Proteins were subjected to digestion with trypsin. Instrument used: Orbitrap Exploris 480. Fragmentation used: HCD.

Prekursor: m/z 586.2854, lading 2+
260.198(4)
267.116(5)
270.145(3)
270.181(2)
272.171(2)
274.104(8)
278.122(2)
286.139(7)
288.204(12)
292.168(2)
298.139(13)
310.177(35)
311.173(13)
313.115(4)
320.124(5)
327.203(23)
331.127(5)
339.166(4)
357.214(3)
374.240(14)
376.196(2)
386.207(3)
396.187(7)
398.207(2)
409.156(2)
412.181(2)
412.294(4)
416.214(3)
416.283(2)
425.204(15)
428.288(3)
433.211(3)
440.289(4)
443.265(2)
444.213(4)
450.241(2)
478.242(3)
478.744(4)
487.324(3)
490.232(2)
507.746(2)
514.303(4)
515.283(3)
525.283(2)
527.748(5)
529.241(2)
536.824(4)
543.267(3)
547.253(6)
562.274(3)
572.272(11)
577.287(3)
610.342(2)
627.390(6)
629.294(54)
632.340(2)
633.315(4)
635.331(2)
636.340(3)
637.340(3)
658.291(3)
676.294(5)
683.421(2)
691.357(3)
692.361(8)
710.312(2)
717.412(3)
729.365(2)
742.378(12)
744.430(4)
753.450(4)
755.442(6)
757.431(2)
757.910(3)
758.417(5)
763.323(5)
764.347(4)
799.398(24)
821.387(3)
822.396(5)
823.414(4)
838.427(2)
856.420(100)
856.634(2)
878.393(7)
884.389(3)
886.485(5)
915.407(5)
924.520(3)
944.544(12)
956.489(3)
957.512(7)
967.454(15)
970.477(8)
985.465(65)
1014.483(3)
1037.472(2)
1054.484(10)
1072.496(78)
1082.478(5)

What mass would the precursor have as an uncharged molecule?
The value is 1170.556 Da, the product of (m/z − 1.00728) and 2.

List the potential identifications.
1. VSEGGLGFDYK [99%]

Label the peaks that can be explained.
274.104 int(SEG), 292.168 y2-H2O, 298.139 b3-H2O, 310.177 y2, 320.124 int(GFD), 331.127 int(SEGG), 412.181 b5-H2O, 425.204 y3, 433.211 int(LGFD), 527.748 y10-H2O++, 572.272 y4, 629.294 y5, 729.365 b8-H2O, 742.378 y6, 799.398 y7, 856.420 y8, 967.454 y9-H2O, 985.465 y9, 1054.484 y10-H2O, 1072.496 y10

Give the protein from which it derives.
1,4-alpha-glucan branching enzyme GlgB (glgB, Q1D654), residues 479 to 489.

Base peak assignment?
m/z 856.420: y8, the last 8 residues (GGLGFDYK), charge 1+.

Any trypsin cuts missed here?
It has none.

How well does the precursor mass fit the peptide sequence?
Using the theoretical m/z of 586.2851, one obtains an error of +0.5 ppm.